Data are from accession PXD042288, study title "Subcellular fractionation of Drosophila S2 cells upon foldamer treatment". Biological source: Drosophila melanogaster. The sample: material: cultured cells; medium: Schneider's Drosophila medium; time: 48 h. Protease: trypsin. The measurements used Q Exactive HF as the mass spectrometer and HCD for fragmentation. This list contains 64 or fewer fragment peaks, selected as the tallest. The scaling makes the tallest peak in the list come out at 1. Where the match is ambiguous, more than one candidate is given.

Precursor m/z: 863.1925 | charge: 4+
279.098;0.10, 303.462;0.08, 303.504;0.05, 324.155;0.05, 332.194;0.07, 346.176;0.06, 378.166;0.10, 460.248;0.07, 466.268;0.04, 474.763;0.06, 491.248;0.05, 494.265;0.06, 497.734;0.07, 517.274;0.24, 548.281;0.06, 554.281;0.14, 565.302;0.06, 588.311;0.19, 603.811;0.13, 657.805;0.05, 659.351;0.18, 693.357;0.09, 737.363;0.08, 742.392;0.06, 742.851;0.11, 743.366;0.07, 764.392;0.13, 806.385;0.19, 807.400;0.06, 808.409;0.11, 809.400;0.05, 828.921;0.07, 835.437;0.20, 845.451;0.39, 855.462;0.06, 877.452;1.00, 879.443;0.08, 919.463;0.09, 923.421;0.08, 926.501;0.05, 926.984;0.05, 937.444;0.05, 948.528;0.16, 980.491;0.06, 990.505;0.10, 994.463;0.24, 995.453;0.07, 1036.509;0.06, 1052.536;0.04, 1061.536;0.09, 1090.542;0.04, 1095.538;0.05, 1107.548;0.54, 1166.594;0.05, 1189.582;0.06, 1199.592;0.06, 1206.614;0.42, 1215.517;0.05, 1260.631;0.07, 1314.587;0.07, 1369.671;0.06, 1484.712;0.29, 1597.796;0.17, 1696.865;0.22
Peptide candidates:
* AVVENGSHEALVYDLVPPEGIAQAALM(ox)AAGGANAK [confident, 99%]
Modifications: oxidation on M27 | Calculated mass: 3448.7297 Da | Precursor mass error: +3.3 ppm | Matched intensity: 73% | Cleavages seen: 20 of 34 | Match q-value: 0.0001 | Protein match: Phenylalanine--tRNA ligase alpha subunit (alpha-PheRS, Q9W3J5) | Protein positions: 67-101 | Organism: Drosophila melanogaster | Stretches of unproven order: A1-E9, P18-I21, G31-A32, N33-K35
Annotated peaks: {"y3": 332.194, "y5": 460.248, "y6": 517.274, "y7": 588.311, "y8": 659.351, "y9": 806.385, "y10": 919.463, "y11": 990.505, "y12": 1061.536, "y13": 1189.582, "y14": 1260.631, "y18(2+)": 828.921, "y19(2+)": 877.452, "y20(2+)": 926.984, "b9": 923.421, "b10": 994.463, "b10(2+)": 497.734, "b11": 1107.548, "b11(2+)": 554.281, "b12": 1206.614, "b12(2+)": 603.811, "b13": 1369.671, "b14": 1484.712, "b14(2+)": 742.851, "b15": 1597.796, "b16": 1696.865, "b21(2+)": 1095.538, "y11-CH4SO": 926.501, "y19-CH4SO(2+)": 845.451, "YD internal": 279.098, "PPE internal": 324.155, "VYD internal": 378.166, "LVYD internal": 491.248, "PPEGI internal": 494.265, "PPEGIA internal": 565.302}